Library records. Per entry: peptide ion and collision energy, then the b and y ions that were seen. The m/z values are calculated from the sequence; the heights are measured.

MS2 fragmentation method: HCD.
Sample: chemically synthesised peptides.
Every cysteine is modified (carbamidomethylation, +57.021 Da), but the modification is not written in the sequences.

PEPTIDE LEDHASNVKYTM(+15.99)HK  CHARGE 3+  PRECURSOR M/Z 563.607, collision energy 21
666.330,33 "y11^2"
695.318,33 "y5"
723.843,100 "y12^2"
771.854,33 "b13^2"

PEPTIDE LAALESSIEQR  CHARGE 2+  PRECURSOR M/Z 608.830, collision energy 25
175.119,5 "y1"
185.128,56 "b2"
256.166,70 "b3"
303.178,9 "y2"
369.250,16 "b4"
424.709,3 "y7^2"
432.220,16 "y3"
481.251,6 "y8^2"
498.292,12 "b5"
516.770,14 "y9^2"
545.304,11 "y4"
552.288,4 "y10^2"
585.324,3 "b6"
632.336,26 "y5"
672.356,2 "b7"
719.368,83 "y6"
785.440,1 "b8"
848.411,100 "y7"
961.495,39 "y8"
1032.532,48 "y9"
1103.569,10 "y10"

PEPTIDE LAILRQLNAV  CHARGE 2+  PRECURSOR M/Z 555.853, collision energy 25
118.086,16 "y1"
185.128,71 "b2"
189.123,54 "y2"
298.213,38 "b3"
303.166,25 "y3"
404.774,6 "b7^2"
411.297,6 "b4"
461.795,62 "b8^2"
463.793,38 "y8^2"
497.314,100 "b9^2"
544.309,5 "y5"
567.398,10 "b5"
695.456,16 "b6"
700.410,33 "y6"
808.540,57 "b7"
813.494,54 "y7"
922.583,67 "b8"
926.578,52 "y8"
993.620,28 "b9"
997.615,22 "y9"

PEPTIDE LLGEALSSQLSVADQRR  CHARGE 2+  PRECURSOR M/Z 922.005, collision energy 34
175.119,51 "y1"
227.175,18 "b2"
284.197,11 "b3"
331.220,3 "y2"
413.239,8 "b4"
459.279,100 "y3"
472.767,2 "y8^2"
484.277,21 "b5"
536.797,2 "y9^2"
574.306,6 "y4"
580.313,6 "y10^2"
597.361,7 "b6"
623.829,11 "y11^2"
645.343,5 "y5"
680.371,10 "y12^2"
684.393,4 "b7"
715.889,39 "y13^2"
744.411,4 "y6"
771.425,6 "b8"
780.410,4 "y14^2"
808.921,19 "y15^2"
831.443,6 "y7"
865.463,15 "y16^2"
899.483,9 "b9"
944.527,3 "y8"
1012.567,6 "b10"
1099.599,3 "b11"
1159.618,2 "y10"
1246.650,6 "y11"
1384.732,5 "b14"
1430.771,2 "y13"
1668.891,5 "b16"

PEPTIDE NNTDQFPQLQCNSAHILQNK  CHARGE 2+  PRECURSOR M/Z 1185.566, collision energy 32
147.113,5 "y1"
229.093,39 "b2"
261.156,22 "y2"
330.141,13 "b3"
389.214,15 "y3"
445.168,26 "b4"
502.298,43 "y4"
573.226,24 "b5"
615.382,18 "y5"
713.367,3 "y12^2"
720.295,26 "b6"
752.441,26 "y6"
823.478,9 "y7"
825.923,31 "y14^2"
899.457,16 "y15^2"
910.510,9 "y8"
945.406,4 "b8"
963.486,6 "y16^2"
1024.553,10 "y9"
1058.490,3 "b9"
1184.584,29 "y10"
1312.643,20 "y11"
1425.727,17 "y12"
1553.785,4 "y13"
1650.838,100 "y14"
1755.750,3 "b15"
1797.906,10 "y15"

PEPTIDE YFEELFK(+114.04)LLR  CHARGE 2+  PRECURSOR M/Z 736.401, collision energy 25
175.119,34 "y1"
288.203,28 "y2"
311.139,54 "b2"
395.750,1 "y5^2"
401.287,32 "y3"
440.182,27 "b3"
452.292,3 "y6^2"
516.814,2 "y7^2"
569.224,33 "b4"
581.335,35 "y8^2"
643.425,45 "y4"
654.869,32 "y9^2"
682.308,27 "b5"
790.493,94 "y5"
829.377,11 "b6"
903.577,54 "y6"
1032.620,56 "y7"
1071.515,19 "b7"
1161.663,100 "y8"
1184.599,16 "b8"
1297.683,24 "b9"
1308.731,7 "y9"

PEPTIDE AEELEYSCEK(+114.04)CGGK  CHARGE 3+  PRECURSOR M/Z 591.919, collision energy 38
147.113,9 "y1"
201.087,100 "b2"
204.134,13 "y2"
261.156,38 "y3"
330.130,25 "b3"
421.186,80 "y4"
476.702,11 "y7^2"
520.218,15 "y8^2"
601.750,5 "y9^2"
663.324,54 "y5"
792.367,37 "y6"
952.398,47 "y7"
1039.430,76 "y8"
1202.493,36 "y9"
1331.536,15 "y10"